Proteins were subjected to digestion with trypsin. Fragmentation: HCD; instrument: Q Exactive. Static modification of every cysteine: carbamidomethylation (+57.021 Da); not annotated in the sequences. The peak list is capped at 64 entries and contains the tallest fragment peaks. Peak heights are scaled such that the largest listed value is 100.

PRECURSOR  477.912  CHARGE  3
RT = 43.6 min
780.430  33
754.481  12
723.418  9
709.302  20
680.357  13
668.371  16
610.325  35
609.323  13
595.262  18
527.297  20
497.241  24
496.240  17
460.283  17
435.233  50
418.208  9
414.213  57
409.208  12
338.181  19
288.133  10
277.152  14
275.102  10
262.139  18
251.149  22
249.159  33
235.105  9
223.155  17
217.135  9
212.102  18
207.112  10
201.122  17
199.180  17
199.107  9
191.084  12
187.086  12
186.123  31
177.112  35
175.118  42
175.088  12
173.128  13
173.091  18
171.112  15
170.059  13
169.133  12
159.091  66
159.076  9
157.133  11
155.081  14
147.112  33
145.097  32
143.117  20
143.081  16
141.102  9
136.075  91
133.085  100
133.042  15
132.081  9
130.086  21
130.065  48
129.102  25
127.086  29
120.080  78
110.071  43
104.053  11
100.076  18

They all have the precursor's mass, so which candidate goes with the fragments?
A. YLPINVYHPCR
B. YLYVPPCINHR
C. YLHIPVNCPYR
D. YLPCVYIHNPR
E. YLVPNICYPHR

YLHIPVNCPYR, option C.

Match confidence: 99%
Annotated peaks:
H immonium 110.07
C(cam) immonium 133.04
Y immonium 136.08
y1 175.12
a2 249.16
b2 277.15
y2 338.18
b3 414.21
y3-NH3 418.21
y3 435.23
b4 527.30
y4 595.26
y5 709.30
b6 723.42